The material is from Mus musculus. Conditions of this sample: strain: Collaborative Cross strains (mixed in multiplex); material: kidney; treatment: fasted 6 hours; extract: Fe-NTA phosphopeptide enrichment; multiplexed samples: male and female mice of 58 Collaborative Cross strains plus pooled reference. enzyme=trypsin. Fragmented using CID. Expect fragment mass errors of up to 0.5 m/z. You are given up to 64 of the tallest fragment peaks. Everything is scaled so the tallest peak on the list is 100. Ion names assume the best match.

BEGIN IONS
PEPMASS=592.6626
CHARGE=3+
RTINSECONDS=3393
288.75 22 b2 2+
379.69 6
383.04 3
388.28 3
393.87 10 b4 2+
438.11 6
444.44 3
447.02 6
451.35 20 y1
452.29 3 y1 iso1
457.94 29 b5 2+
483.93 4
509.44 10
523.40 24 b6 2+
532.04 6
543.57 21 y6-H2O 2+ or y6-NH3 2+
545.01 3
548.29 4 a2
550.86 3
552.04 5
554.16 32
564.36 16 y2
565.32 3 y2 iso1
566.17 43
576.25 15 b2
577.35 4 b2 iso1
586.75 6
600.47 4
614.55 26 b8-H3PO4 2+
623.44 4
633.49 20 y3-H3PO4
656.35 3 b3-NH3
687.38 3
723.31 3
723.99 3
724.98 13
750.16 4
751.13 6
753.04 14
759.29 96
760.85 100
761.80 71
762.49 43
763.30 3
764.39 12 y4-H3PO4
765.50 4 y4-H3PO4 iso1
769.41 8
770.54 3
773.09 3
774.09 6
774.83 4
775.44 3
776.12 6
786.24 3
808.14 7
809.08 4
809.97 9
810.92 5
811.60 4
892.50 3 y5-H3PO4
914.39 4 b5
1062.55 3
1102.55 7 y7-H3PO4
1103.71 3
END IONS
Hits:
1) (tmtpro)-RDPIQMS(ph)LK(tmtpro): 99%
Share of listed intensity explained: 30%; Cleavages seen: 6 of 8; Organism: Mus musculus; Precursor neutral mass: 1774.966 Da; Stretches of unproven order: R1-D2, P3-I4